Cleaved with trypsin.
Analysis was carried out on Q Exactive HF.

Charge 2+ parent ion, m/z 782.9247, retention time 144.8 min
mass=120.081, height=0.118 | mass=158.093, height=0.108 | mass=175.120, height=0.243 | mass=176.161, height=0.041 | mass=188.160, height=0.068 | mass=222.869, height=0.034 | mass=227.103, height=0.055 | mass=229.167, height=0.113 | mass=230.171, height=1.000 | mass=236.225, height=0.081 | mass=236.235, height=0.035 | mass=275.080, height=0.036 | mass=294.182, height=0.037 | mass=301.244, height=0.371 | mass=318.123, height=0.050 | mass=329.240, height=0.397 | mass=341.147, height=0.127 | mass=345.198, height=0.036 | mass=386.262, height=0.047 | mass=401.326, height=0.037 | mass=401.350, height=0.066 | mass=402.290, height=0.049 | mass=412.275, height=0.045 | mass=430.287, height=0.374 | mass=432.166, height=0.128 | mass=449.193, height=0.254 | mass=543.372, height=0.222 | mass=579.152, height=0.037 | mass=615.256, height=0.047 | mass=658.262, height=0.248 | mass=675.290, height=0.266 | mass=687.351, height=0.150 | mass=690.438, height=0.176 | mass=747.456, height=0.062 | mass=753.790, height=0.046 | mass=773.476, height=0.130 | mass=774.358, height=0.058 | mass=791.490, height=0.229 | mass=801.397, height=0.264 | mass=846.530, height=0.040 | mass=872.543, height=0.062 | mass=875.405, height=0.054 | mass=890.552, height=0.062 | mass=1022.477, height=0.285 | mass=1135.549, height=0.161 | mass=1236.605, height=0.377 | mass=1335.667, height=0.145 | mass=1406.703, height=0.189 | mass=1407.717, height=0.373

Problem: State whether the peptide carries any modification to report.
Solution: Yes, as follows: a TMT 6/10/11-plex tag on the N-terminus and carbamidomethylation on C10.

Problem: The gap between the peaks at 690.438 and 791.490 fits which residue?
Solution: The match is threonine (T): gap 101.052, residue mass 101.048.

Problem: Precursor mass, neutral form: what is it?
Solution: 1563.835 Da; that is (m/z − 1.00728) times 2.

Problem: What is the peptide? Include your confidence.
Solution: (tmt)-VTIFTVPENC(cam)R
Confidence: secure

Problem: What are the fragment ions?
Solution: imm(F) at 120.081 | y1-NH3 at 158.093 | y1 at 175.120 | PE internal at 227.103 | cleaved tag at 230.171 | NC(cam) internal at 275.080 | a1 at 301.244 | y2-NH3 at 318.123 | b1 at 329.240 | PEN internal at 341.147 | a2 at 402.290 | b2-H2O at 412.275 | b2 at 430.287 | y3-NH3 at 432.166 | y3 at 449.193 | b3 at 543.372 | y5-NH3 at 658.262 | y5 at 675.290 | b4 at 690.438 | b5-H2O at 773.476 | y6 at 774.358 | b5 at 791.490 | b6-H2O at 872.543 | y7 at 875.405 | b6 at 890.552 | y8 at 1022.477 | y9 at 1135.549 | y10 at 1236.605